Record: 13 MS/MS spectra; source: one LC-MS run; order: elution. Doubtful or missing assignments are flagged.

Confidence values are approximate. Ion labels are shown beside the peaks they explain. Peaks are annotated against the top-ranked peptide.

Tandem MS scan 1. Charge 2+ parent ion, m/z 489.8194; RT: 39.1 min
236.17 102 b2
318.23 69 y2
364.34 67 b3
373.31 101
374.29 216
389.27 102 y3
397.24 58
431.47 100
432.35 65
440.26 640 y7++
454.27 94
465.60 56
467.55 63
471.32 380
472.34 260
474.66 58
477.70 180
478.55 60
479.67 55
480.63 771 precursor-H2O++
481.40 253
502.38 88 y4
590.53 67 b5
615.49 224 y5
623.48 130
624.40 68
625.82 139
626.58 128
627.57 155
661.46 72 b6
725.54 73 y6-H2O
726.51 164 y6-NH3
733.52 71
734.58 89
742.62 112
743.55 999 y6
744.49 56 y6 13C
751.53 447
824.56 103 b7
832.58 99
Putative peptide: VK[Label:13C(6)15N(2)]QLLAYK[Label:13C(6)15N(2)]
Probability: 99%

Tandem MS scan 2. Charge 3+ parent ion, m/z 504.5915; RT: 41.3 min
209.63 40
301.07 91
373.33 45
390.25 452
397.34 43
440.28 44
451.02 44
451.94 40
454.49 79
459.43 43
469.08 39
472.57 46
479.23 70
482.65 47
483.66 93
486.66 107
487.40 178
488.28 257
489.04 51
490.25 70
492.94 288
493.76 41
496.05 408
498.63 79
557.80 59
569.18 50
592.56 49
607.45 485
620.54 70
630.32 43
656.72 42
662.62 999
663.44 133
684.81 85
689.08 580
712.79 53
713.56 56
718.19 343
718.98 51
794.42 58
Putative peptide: no reliable match

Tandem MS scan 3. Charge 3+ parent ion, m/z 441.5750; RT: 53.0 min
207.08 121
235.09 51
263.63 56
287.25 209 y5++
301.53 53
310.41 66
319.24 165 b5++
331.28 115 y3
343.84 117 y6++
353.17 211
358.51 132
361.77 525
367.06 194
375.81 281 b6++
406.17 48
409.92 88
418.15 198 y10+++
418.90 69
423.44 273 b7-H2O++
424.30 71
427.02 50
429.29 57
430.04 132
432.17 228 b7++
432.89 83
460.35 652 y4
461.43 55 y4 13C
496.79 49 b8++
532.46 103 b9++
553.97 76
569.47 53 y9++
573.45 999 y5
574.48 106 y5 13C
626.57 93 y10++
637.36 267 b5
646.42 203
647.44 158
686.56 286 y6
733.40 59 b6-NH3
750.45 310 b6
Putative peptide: ANH[Carbamidomethyl]EQIIEAIK
Probability: 65%
Lower-ranked matches: ANHE[Carbamidomethyl]QIIEAIK, probability 5%

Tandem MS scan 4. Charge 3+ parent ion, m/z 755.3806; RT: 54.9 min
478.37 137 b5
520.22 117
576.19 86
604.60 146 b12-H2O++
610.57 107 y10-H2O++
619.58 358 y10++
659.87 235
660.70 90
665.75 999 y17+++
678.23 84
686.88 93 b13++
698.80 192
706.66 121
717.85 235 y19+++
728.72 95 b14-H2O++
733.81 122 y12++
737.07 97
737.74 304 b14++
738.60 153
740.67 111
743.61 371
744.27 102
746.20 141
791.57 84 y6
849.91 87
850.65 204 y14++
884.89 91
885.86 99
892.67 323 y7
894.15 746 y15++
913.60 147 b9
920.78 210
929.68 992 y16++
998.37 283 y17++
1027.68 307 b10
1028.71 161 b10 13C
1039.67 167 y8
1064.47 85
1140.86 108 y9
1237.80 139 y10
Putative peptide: IGVHASSFNNPTFTEEQNK[Label:13C(6)15N(2)]K[Label:13C(6)15N(2)]
Probability: 99%

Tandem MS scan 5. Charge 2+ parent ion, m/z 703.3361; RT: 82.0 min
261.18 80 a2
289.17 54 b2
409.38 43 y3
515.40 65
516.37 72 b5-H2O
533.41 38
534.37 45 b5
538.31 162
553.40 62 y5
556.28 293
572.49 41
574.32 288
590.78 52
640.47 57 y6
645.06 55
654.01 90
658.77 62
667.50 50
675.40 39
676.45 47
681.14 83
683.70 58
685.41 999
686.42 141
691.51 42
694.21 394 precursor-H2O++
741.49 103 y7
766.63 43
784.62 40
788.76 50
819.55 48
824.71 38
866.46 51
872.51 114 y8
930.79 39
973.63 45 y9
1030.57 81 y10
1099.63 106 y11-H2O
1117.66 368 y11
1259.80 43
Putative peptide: [Delta:H(2)C(2)]-VYSGTMTSGSYVK
Probability: 65%

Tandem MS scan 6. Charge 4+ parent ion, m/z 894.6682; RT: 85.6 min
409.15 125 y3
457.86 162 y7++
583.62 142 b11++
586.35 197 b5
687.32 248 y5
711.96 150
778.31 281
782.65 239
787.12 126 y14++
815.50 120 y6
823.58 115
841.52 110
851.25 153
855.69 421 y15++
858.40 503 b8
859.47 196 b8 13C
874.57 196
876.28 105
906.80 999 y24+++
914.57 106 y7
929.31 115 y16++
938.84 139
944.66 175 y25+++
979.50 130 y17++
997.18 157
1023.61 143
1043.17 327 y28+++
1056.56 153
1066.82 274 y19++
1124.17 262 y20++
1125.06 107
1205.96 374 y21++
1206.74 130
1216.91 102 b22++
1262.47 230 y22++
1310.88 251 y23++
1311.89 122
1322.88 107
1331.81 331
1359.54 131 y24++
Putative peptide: GVEYHSANPPLYDSSTFHQTSLGGDVKYDYAR via the M+1 peak
Probability: 70%
Lower-ranked matches: GVEYHSANPPLYDSSTFHQ[Deamidated]TSLGGDVKYDYAR, probability 15%

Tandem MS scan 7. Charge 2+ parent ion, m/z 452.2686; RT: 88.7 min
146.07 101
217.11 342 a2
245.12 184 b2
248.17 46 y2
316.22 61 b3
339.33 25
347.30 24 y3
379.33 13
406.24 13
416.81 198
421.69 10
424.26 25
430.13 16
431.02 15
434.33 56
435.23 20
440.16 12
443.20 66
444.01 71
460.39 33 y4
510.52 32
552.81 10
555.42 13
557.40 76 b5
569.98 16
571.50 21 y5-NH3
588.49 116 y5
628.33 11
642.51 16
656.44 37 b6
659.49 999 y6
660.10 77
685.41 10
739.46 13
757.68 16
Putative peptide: [Delta:H(2)C(2)]-AFAQLVTK
Probability: 60%

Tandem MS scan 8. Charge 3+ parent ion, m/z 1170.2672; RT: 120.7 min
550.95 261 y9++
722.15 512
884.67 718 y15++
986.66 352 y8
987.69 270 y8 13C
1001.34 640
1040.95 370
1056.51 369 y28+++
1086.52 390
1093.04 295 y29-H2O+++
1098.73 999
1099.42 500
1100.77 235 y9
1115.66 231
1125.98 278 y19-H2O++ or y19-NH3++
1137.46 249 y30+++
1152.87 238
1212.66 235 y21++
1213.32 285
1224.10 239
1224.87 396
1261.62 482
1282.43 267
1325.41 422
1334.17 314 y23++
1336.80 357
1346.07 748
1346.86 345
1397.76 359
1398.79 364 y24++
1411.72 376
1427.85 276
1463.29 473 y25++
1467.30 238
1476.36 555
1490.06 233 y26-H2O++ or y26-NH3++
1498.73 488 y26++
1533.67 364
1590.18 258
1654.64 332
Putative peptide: VDKGLAEEQN[Deamidated]GVQLMKPIDNLDNLLDRANER
Probability: 65%
Lower-ranked matches: VDKGLAEEQNGVQLMKPIDN[Deamidated]LDNLLDRANER, probability 5%

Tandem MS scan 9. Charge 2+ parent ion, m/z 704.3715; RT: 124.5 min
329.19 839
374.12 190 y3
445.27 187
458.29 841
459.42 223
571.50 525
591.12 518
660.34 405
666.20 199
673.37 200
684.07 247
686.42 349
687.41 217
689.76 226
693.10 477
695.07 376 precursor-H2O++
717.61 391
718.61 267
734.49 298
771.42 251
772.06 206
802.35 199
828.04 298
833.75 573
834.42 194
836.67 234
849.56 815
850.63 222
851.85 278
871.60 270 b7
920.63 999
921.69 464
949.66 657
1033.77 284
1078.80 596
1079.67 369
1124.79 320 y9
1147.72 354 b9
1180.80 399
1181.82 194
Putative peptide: [Carbamidomethyl]-LISELEEYIKN
Probability: 25%
Lower-ranked matches: LISELE[Carbamidomethyl]EYIKN, probability 10%

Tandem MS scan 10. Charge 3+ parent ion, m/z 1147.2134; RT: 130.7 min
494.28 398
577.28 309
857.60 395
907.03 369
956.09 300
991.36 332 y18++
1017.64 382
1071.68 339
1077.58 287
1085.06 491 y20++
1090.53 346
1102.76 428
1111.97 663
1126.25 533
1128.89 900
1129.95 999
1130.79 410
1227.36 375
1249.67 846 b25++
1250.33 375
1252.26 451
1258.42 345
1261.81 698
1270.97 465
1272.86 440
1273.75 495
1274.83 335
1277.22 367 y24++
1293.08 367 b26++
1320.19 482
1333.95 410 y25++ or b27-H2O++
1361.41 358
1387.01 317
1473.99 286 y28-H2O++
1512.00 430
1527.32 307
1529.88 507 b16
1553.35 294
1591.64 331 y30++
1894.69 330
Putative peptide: SAVESALNNIDGVTSADVNLENGQVSVQYDDSK via the M+1 peak
Probability: 55%

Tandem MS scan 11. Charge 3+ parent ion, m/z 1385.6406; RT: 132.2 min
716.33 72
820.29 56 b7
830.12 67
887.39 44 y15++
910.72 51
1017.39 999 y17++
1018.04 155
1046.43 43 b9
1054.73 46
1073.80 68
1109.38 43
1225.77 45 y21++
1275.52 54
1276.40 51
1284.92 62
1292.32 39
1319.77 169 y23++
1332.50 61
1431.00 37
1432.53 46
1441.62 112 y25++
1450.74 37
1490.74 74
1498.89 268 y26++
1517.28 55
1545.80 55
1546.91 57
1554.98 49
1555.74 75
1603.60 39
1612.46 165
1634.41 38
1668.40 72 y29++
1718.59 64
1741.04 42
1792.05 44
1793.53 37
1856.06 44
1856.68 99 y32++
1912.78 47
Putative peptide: SNIEC[Carbamidomethyl]DTLILDNESTSDTIPYNEVFN[Deamidated]DQISLEHEAK
Probability: 40%
Lower-ranked matches: SNIEC[Carbamidomethyl]DTLILDNESTSDTIPYN[Deamidated]EVFNDQISLEHEAK, probability 30%; SNIEC[Carbamidomethyl]DTLILDNESTSDTIPYNEVFNDQ[Deamidated]ISLEHEAK, probability 5%

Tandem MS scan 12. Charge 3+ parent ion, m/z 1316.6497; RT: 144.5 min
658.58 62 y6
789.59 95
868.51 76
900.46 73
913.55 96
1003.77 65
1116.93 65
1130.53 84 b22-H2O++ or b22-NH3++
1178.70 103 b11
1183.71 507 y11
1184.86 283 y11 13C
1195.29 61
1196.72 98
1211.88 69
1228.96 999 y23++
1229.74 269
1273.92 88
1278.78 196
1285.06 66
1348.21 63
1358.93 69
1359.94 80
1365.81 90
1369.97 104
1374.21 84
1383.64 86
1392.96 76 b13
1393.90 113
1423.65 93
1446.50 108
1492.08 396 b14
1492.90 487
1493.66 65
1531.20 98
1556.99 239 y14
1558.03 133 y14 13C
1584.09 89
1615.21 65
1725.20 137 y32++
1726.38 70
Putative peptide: GNDVLGILC[Carbamidomethyl]HVDVVPAGDGWDSNPFEPVVTEDAIIAR via the M+1 peak
Probability: 40%
Lower-ranked matches: GNDVLGILC[Carbamidomethyl]HVDVVPAGDGWDSN[Deamidated]PFEPVVTEDAIIAR, probability 15%

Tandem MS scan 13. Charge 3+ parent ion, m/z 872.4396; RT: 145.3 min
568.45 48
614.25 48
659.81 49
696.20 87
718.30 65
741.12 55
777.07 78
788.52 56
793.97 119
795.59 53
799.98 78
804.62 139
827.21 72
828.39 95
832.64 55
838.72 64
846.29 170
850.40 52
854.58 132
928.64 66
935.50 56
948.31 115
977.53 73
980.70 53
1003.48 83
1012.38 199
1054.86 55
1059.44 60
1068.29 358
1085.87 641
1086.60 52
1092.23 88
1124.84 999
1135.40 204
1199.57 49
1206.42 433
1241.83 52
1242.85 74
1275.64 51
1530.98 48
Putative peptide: no reliable match

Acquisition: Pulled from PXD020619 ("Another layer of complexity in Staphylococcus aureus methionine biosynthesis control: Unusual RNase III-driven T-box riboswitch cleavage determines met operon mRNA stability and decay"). The analysed material came from Staphylococcus aureus subsp. aureus str. Newman. Digestion protease: trypsin. MS2 fragmentation method: CID. Fragment m/z values are accurate only to about 0.5.